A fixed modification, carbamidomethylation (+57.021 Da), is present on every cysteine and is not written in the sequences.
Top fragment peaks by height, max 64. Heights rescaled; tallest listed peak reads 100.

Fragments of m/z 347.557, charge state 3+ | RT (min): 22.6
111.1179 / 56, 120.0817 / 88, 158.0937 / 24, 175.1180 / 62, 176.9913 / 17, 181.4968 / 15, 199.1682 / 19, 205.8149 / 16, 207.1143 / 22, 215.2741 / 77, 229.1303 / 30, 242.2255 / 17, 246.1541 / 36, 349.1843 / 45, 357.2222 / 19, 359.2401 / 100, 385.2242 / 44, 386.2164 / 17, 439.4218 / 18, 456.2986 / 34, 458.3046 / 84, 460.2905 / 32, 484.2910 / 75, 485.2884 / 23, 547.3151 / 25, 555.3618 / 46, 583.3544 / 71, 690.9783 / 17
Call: VREVVVLAR [99%]
Modified residues: none | Elemental formula: C46H85N15O12 | Bonds covered: 6 of 8 | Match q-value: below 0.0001 | Order taken from the database: V1-E3
Peak labels:
175.1180,y1
246.1541,y2
359.2401,y3
458.3046,y4
385.2242,b3
484.2910,b4
583.3544,b5
158.0937,y1-NH3
229.1303,y2-NH3
357.2222,a3
555.3618,a5

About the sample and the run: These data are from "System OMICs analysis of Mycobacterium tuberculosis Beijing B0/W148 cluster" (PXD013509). The sample was prepared from Mycobacterium tuberculosis. Conditions of this sample: material: cells; medium: Middlebrook 7H9 with OADC; extract: whole-cell lysate, in-gel trypsin digest. Enzyme: trypsin. The experiment used Q Exactive as its mass spectrometer.